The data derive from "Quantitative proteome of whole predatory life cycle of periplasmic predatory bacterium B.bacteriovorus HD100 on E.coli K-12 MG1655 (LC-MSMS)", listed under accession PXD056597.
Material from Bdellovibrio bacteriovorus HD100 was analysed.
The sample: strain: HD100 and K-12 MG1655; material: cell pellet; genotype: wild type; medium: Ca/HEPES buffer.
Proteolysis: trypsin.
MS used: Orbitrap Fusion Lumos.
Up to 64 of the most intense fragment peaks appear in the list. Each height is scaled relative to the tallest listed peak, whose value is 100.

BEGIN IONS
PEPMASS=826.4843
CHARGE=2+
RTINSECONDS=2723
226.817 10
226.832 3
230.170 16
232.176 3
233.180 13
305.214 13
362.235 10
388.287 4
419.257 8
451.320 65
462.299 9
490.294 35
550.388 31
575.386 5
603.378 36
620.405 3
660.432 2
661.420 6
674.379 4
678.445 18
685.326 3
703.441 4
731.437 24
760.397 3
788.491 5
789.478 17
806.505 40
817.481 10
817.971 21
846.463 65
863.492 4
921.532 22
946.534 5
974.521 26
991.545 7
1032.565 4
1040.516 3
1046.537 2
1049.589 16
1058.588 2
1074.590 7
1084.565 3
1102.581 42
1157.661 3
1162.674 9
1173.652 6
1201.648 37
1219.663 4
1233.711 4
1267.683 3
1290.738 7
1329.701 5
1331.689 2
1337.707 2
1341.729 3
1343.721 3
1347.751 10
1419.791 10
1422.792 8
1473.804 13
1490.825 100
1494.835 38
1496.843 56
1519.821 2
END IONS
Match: [+304.2071]-GGALQDQQVK[+304.2071] (0.99)
Formula: C59[13C]14H124N16[15N]4O22 | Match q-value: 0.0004 | Protein match: Flagellar hook protein FlgE (flgE, Q6MHY9) | Residues: 264-273
Fragment matches: 305.21 is cleaved tag, 362.24 is b1, 419.26 is b2, 451.32 is y1, 462.30 is a3, 490.29 is b3, 550.39 is y2, 575.39 is a4, 603.38 is b4, 660.43 is y3-18, 661.42 is y3-17, 678.45 is y3, 703.44 is a5, 731.44 is b5, 788.49 is y4-18, 789.48 is y4-17, 806.51 is y4, 817.48 is precursor-18^2+, 817.97 is precursor-17^2+, 846.46 is b6, 921.53 is y5, 974.52 is b7, 1032.57 is y6-17, 1049.59 is y6, 1074.59 is a8, 1084.57 is b8-18, 1102.58 is b8, 1162.67 is y7, 1173.65 is a9, 1201.65 is b9, 1233.71 is y8, 1290.74 is y9